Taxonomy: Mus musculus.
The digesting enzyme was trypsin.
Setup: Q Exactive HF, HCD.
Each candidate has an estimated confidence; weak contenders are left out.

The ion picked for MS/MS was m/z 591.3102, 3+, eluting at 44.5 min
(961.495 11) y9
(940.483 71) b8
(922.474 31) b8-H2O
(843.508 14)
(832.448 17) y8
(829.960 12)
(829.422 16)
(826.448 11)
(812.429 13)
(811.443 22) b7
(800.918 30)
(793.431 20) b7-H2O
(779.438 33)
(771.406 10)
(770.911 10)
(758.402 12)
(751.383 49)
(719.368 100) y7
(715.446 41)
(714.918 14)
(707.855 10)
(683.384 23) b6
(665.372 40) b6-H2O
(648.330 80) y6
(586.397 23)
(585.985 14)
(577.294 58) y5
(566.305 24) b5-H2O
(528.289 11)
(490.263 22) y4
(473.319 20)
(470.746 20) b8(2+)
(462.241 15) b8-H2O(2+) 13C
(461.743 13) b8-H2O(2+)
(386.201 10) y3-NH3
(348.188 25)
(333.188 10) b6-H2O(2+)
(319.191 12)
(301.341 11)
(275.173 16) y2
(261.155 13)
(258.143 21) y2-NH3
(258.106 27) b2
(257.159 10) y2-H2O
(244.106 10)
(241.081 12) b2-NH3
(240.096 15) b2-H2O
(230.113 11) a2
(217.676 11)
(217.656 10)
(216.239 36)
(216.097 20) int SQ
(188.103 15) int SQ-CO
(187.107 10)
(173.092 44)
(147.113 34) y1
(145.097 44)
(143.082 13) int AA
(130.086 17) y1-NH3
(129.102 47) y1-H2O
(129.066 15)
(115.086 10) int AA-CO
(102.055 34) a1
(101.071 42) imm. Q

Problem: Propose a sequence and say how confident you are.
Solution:
#1 EQLRGVQELAASSQQK, highly likely, 90%

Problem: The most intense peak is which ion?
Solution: The signal at m/z 719.368 corresponds to y7, namely the last 7 residues (AASSQQK), charge 1+.

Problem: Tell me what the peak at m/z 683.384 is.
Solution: The peak at m/z 683.384 is b6: the first 6 residues (EQLRGV), charge 1+.